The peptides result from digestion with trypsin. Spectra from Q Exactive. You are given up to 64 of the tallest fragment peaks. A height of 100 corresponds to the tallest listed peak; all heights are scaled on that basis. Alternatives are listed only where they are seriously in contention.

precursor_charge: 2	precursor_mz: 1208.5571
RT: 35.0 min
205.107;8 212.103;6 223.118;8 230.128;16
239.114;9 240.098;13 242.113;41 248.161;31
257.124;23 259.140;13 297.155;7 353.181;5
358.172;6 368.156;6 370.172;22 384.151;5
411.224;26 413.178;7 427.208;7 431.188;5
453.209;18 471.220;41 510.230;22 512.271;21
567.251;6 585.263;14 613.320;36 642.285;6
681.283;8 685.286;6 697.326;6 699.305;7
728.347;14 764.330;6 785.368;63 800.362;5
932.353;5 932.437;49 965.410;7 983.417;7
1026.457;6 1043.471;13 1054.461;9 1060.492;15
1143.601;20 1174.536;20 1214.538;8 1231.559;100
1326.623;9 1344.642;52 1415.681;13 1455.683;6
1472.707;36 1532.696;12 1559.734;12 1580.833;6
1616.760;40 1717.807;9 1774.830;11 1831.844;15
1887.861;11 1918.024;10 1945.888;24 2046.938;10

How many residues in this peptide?
Residue count: 25.

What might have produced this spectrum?
[Acetyl]-AQQTGGGGTGSGALGNQFGDTTYTK (prob. 0.99)

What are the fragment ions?
y11: 1231.56
y7: 785.37
y12: 1344.64
y8: 932.44
b4: 471.22
b2: 242.11
y16: 1616.76
y14: 1472.71
y5: 613.32
y2: 248.16
y3: 411.22
y21: 1945.89
internal QQ: 257.12
b3: 370.17
b5-H2O: 510.23
y4: 512.27
y10: 1174.54
b4-H2O: 453.21
y19: 1831.84
y9: 1060.49
b6: 585.26
y6: 728.35
y9-NH3: 1043.47
y13: 1415.68
y15: 1559.73
y18: 1774.83
y22: 2046.94
y17: 1717.81
y12-H2O: 1326.62
b13-H2O: 1054.46
y11-NH3: 1214.54
b12-H2O: 983.42
b8: 699.31
internal QQT: 358.17
b6-H2O: 567.25
y14-NH3: 1455.68
b7: 642.29